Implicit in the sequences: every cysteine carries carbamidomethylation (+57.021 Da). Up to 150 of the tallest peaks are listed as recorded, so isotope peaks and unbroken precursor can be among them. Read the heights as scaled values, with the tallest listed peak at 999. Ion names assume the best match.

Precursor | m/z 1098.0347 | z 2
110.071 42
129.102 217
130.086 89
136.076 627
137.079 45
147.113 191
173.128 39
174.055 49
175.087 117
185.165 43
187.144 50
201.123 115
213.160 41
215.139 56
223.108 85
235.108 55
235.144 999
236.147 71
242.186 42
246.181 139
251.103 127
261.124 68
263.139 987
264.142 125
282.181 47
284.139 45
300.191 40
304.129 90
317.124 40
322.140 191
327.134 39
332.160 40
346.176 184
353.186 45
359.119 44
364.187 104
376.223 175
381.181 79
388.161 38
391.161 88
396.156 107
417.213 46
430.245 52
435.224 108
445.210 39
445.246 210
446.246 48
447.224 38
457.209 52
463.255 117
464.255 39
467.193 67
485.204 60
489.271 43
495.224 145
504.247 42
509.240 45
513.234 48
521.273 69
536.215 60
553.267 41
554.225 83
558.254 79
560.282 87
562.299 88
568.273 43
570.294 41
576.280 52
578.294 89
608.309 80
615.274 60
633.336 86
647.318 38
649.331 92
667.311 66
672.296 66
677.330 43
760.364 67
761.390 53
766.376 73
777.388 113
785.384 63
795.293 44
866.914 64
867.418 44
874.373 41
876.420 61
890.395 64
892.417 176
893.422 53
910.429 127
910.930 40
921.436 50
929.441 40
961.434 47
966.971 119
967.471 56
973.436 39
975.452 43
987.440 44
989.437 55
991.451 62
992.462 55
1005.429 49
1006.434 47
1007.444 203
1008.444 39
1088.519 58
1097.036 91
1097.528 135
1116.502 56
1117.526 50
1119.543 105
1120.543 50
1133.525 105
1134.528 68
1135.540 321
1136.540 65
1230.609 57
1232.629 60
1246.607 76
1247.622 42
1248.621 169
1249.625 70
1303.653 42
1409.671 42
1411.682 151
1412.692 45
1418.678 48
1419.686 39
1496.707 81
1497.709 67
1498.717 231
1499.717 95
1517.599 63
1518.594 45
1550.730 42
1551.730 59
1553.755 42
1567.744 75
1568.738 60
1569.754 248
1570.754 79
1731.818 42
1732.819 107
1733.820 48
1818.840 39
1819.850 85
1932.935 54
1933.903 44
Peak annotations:
  147.113 y1
  246.181 y2
  521.273 y4
  578.294 y5
  649.331 y6
  777.388 y7
  892.417 y8
  1007.444 y9
  1135.540 y10
  568.273 y10^2
  1248.621 y11
  1411.682 y12
  1498.717 y13
  1569.754 y14
  785.384 y14^2
  1732.819 y15
  866.914 y15^2
  1819.850 y16
  910.429 y16^2
  1932.935 y17
  966.971 y17^2
  263.139 b2
  376.223 b3
  463.255 b4
  1303.653 b11
  1418.678 b12
  975.452 b17^2
  129.102 y1-H2O
  130.086 y1-NH3
  447.224 y3-NH3
  504.247 y4-NH3
  760.364 y7-NH3
  989.437 y9-H2O
  495.224 y9-H2O^2
  1117.526 y10-H2O
  1230.609 y11-H2O
  445.246 b4-H2O
  608.309 b5-H2O
  766.376 b7-H2O
  929.441 b8-H2O
  235.144 a2
  173.128 LS-CO internal
  185.165 VL-CO internal
  201.123 LS internal
  213.160 VL internal
  223.108 SY-CO internal
  235.108 YA internal
  242.186 IK internal
  251.103 SY internal
  282.181 VLS-H2O internal
  300.191 VLS internal
  304.129 SYA-H2O internal
  322.140 SYA internal
  346.176 LSY-H2O internal
  359.119 DDQ internal
  364.187 LSY internal
  435.224 LSYA internal
  485.204 YASY internal
  136.076 Y immonium
  137.079 Y immonium iso1
  236.147 a2 iso1
  264.142 b2 iso1
  446.246 b4-H2O iso1
  464.255 b4 iso1
  867.418 y15^2 iso1
  893.422 y8 iso1
  910.930 y16^2 iso1
  967.471 y17^2 iso1
  1008.444 y9 iso1
  1136.540 y10 iso1
  1249.625 y11 iso1
  1412.692 y12 iso1
  1419.686 b12 iso1
  1499.717 y13 iso1
  1570.754 y14 iso1
  1733.820 y15 iso1
Best hit: YVLSYASYIKDDQAGGW[Dioxidation]VK
Conf.: high, 90%
Molecular formula: C101H147N23O32
Calculated monoisotopic mass: 2194.0582 Da
Share of listed intensity explained: 68%
Bonds covered: 16 of 18
Order not shown by the fragments: Y1-V2, G16-W17

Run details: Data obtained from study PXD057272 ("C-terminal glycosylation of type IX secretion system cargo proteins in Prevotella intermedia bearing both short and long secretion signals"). Material from Prevotella intermedia ATCC 25611 = DSM 20706 was analysed. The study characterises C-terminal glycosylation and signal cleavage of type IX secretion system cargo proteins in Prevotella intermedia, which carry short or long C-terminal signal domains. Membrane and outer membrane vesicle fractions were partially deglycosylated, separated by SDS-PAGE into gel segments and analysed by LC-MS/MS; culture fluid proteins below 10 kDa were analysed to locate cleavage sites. Conditions of this sample: strain: ATCC 25611; medium: brain-heart infusion and tryptic soy broth with hemin, vitamin K and cysteine; time: 24 h growth. Protease for the digest: trypsin. Analysis was carried out on Orbitrap Fusion Lumos.